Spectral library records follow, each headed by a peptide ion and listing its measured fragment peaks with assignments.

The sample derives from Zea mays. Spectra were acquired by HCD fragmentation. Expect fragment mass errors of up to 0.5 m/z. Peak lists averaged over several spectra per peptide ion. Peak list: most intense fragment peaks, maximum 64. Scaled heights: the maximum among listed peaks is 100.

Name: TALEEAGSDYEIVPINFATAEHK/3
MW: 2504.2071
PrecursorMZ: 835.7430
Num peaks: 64
129.14 8 y1-18
136.07 15 imm(Y)
145.03 12
171.08 7
173.08 20 b2
175.14 12
183.11 18
185.13 7
197.14 9
215.13 13
241.10 7
249.17 11
266.15 7 y2-18
284.23 17 y2
286.16 9 b3
327.28 8
355.23 7
395.21 7 y3-18
399.30 9
415.42 7 b4
484.27 10 y4
552.35 7
564.47 21 y10^2+
575.40 7
585.37 8 y5
589.40 9
590.35 7
605.57 8
646.38 7
647.53 8
656.47 10 y6
698.52 8
702.42 10
715.48 7
736.49 7
756.45 7
775.42 7
791.55 9
801.45 8
803.49 12 y7
856.68 10
862.55 30
874.52 8
917.54 22 y8
918.48 7 y8 isotope
975.56 17
986.65 14
1030.65 11 y9
1037.54 7 b10
1109.53 8 y10-18
1110.60 7
1127.63 100 y10
1128.58 42 y10 isotope
1129.64 11
1138.64 10
1148.42 8
1157.68 7
1158.72 11
1166.52 12 b11
1226.70 16 y11
1227.74 12 y11 isotope
1244.66 10
1245.71 17
1316.80 9
Confidence in the match: confident